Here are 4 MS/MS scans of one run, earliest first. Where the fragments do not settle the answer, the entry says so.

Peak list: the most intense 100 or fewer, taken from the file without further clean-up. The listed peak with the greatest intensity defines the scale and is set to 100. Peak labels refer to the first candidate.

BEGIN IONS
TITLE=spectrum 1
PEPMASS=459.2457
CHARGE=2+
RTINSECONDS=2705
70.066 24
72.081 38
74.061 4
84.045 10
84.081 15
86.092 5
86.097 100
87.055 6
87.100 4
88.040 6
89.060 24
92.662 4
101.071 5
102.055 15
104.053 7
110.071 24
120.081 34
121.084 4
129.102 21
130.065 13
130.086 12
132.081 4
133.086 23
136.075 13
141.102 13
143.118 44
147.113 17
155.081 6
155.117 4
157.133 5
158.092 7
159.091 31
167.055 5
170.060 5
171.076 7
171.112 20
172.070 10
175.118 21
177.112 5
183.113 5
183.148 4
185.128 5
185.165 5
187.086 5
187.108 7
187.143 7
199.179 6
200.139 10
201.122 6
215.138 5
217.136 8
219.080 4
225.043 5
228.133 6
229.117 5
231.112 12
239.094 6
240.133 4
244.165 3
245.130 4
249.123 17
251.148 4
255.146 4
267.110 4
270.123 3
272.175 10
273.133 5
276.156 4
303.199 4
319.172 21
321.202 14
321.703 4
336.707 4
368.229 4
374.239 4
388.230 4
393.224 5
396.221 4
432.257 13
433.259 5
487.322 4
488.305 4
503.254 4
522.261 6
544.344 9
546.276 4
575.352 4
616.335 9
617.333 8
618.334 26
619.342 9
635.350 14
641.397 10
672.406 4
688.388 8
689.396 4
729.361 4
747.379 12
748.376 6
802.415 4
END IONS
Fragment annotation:
147.11	y1
432.26	y3
618.33	y4
747.38	y5
171.11	b2
129.10	y1-18
130.09	y1-17
729.36	y5-18
143.12	a2
84.05	imm E-18
84.08	imm K-17
86.10	imm L/I
87.06	imm N
102.06	imm E
159.09	imm W
87.10	imm L/I iso1
433.26	y3 iso1
619.34	y4 iso1
748.38	y5 iso1
Plausible peptides:
#1 GLEWK[Carbamyl]NK, 50%
#2 other, 50%

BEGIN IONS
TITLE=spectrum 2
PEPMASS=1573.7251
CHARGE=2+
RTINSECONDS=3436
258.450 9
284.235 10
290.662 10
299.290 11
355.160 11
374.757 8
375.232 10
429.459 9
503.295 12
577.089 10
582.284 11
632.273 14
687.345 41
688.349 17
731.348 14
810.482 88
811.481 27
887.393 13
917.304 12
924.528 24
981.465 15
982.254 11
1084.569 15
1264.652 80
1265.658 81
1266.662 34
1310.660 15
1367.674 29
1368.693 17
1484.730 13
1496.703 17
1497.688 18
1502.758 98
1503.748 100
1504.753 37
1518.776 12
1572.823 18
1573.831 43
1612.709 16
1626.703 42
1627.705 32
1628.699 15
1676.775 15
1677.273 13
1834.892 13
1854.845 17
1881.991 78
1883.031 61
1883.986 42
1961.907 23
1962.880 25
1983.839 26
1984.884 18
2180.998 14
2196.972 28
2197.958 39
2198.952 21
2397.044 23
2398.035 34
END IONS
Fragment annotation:
375.23	y3
503.30	y4
810.48	y7
924.53	y8
1084.57	y9
1310.66	y11
1367.67	y12
1496.70	y13
1854.85	y16
1983.84	y17
2196.97	y19
632.27	b7-18
731.35	b8-18
811.48	y7 iso1
2197.96	y19 iso1
2198.95	y19 iso2
Plausible peptides:
#1 SAMSTATVTVNVEDQDEGPEC[Carbamidomethyl]NPPIQTVR as its M+1 isotope, 90%

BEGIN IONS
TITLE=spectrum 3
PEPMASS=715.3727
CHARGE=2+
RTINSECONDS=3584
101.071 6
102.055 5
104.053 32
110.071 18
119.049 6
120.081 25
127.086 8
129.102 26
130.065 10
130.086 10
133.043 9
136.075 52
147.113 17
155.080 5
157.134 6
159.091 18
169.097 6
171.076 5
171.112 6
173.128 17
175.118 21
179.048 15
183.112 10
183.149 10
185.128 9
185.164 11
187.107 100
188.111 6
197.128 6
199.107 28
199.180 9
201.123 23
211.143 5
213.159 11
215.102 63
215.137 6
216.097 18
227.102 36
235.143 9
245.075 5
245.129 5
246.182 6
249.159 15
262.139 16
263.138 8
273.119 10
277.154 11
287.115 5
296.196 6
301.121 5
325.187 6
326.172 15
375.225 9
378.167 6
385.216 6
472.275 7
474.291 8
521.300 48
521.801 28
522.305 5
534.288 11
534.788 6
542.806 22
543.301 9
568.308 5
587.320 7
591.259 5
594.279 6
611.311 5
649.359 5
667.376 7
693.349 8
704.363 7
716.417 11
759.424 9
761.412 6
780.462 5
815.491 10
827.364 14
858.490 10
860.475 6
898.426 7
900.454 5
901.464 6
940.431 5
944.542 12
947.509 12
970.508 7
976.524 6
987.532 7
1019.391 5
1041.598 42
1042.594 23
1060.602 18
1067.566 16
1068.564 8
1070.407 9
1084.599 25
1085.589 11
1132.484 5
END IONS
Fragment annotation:
147.11	y1
262.14	y2
375.23	y3
474.29	y4
759.42	y6
858.49	y7
987.53	y8
1084.60	y9
542.81	y9^2+
215.10	b2
129.10	y1-18
130.09	y1-17
970.51	y8-17
1067.57	y9-17
534.29	y9-17^2+
187.11	a2
326.17	internal-PEV
385.22	internal-VNK[Carbamyl]
611.31	internal-PEVNK[Carbamyl]
102.06	imm E
104.05	imm M
188.11	a2 iso1
534.79	y9-17^2+ iso1
1068.56	y9-17 iso1
Plausible peptides:
#1 DVMPEVNK[Carbamyl]VLDK, 90%

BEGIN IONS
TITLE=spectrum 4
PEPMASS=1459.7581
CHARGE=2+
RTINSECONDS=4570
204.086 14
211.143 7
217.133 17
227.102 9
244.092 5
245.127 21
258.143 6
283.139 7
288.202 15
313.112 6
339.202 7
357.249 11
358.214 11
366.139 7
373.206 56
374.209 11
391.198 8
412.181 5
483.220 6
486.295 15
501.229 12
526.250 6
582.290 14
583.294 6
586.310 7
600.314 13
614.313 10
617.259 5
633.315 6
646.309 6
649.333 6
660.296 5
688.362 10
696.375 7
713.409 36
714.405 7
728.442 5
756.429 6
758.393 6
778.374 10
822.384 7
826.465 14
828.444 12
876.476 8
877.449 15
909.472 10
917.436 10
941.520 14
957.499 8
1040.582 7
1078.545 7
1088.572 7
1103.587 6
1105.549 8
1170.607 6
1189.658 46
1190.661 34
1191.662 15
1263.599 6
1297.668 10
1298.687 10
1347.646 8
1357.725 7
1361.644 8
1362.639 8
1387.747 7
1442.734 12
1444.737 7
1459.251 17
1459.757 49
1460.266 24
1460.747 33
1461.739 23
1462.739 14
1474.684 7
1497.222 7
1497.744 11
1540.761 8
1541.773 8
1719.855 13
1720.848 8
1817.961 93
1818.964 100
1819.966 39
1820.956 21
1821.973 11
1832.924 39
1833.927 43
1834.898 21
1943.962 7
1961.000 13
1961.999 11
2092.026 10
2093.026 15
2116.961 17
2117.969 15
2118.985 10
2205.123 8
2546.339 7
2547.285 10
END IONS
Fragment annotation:
373.21	y3
486.30	y4
713.41	y6
876.48	y7
1832.92	y17
1961.00	y18
2092.03	y19
501.23	b5
826.47	b8
957.50	b9
1297.67	b12
1497.74	b14
2205.12	b21
696.38	y6-17
1943.96	y18-17
483.22	b5-18
582.29	b6-18
258.14	a3
1459.25	precursor^2+
358.21	internal-LLM
391.20	internal-YNL
526.25	internal-PDAEL
374.21	y3 iso1
583.29	b6-18 iso1
1459.76	precursor^2+ iso1
1460.27	precursor^2+ iso2
1833.93	y17 iso1
1962.00	y18 iso1
2093.03	y19 iso1
Plausible peptides:
#1 AVDQSVLLMKPDAELSASSVYNLLPEK as its M+1 isotope, 90%

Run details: The sample was prepared from Homo sapiens. Saliva from people presenting with symptoms suggestive of tuberculosis was profiled by label-free shotgun proteomics to find candidate diagnostic protein biomarkers. Eleven confirmed TB cases were age-matched with eleven patients with other respiratory diseases, and pooled TB and non-TB samples were also run. Salivary proteins methanol/chloroform precipitated, FASP trypsin digestion, C18 desalting; nanoLC C18 (60 min 6-40% acetonitrile gradient) on Q Exactive Orbitrap, top-10 data-dependent acquisition, positive mode. Conditions of this sample: material: saliva. Cleaved with trypsin. Recorded with HCD fragmentation (instrument: Q Exactive).